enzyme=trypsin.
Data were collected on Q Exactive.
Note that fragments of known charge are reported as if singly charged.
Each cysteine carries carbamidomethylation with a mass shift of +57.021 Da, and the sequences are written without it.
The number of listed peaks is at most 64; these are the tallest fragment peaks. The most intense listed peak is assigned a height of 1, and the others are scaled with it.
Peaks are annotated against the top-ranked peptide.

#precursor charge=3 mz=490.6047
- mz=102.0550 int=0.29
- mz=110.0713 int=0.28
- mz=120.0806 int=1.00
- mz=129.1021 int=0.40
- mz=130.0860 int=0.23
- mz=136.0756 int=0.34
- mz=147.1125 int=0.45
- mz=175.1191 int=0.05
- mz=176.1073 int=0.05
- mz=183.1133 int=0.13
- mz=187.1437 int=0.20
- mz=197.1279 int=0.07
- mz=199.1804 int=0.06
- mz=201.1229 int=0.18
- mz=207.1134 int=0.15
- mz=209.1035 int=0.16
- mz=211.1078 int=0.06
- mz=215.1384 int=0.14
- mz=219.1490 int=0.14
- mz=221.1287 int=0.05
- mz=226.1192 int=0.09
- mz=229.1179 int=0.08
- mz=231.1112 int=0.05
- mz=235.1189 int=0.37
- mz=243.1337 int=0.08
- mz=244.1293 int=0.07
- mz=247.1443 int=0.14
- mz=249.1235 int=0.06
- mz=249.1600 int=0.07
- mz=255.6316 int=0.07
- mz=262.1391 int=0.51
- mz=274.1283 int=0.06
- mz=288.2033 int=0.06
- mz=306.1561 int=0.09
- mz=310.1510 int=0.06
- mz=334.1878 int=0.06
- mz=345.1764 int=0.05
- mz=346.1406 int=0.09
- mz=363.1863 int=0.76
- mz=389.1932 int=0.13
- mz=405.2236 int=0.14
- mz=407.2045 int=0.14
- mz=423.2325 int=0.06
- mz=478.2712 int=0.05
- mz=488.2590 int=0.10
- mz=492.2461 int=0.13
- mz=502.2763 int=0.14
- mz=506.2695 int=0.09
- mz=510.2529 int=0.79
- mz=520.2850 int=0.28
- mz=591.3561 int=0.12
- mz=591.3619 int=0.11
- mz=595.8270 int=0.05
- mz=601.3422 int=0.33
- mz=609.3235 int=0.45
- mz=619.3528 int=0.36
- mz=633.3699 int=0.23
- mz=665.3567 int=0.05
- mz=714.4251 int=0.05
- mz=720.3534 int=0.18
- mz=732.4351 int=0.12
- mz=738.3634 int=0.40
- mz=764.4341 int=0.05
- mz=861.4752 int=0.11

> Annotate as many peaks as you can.
102.0550 immonium E; 110.0713 immonium H; 120.0806 immonium F; 129.1021 y1-H2O+; 130.0860 y1-NH3+; 147.1125 y1+; 187.1437 int. TL-CO; 197.1279 b2+; 201.1229 int. EV-CO; 209.1035 int. HA; 211.1078 int. EV-H2O; 215.1384 int. TL; 219.1490 int. VF-CO; 221.1287 int. FT-CO; 229.1179 int. EV; 231.1112 int. FT-H2O; 235.1189 int. PH; 243.1337 int. LE; 244.1293 y2-H2O+; 247.1443 int. VF; 249.1235 int. FT; 255.6316 y4++; 262.1391 y2+; 306.1561 int. PHA; 310.1510 int. HAT; 334.1878 b3+; 345.1764 y3-H2O+; 363.1863 y3+; 405.2236 b4+; 407.2045 int. PHAT; 423.2325 int. HATL; 488.2590 b5-H2O+; 492.2461 y4-H2O+; 506.2695 b5+; 510.2529 y4+; 520.2850 int. PHATL; 591.3619 a6+; 595.8270 b11-H2O++; 601.3422 b6-H2O+; 609.3235 y5+; 619.3528 b6+; 633.3699 int. PHATLL; 714.4251 b7-H2O+; 720.3534 y6-H2O+; 732.4351 b7+; 738.3634 y6+; 861.4752 b8+

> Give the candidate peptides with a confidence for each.
VPHATLLEVFTDK (prob. 99%)

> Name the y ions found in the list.
y1, y2, y3, y4, y5 and y6.

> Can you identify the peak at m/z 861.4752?
Ion: b8+. m/z: 861.4752. Corresponds to the first 8 residues (VPHATLLE), charge 1+.